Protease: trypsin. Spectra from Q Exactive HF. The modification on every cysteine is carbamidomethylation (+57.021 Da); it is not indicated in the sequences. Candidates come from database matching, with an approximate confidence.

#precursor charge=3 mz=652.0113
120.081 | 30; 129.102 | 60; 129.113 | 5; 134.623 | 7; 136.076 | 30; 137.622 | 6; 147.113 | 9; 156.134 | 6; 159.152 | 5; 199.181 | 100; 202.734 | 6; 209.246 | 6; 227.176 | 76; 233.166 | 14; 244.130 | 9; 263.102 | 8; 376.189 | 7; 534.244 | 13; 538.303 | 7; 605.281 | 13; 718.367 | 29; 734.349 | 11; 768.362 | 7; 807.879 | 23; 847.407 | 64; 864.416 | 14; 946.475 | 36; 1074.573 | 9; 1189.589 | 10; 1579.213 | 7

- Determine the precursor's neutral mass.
  1953.012 Da, i.e. (m/z − 1.00728) × 3.

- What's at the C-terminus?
  The residue is arginine (R).

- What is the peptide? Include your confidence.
  * LLLFDYDKVELANMNR: 0.99

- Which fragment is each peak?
  199.181	a2+
227.176	b2+
847.407	y7+
946.475	y8+
120.081	F immonium
136.076	Y immonium
718.367	y6+
807.879	y13++
864.416	y14++
605.281	y5+
534.244	y4+
734.349	y12++
1189.589	y10+
244.130	DK internal
1074.573	y9+
263.102	FD internal
376.189	LFD internal
129.113	R immonium

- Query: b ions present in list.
  b2.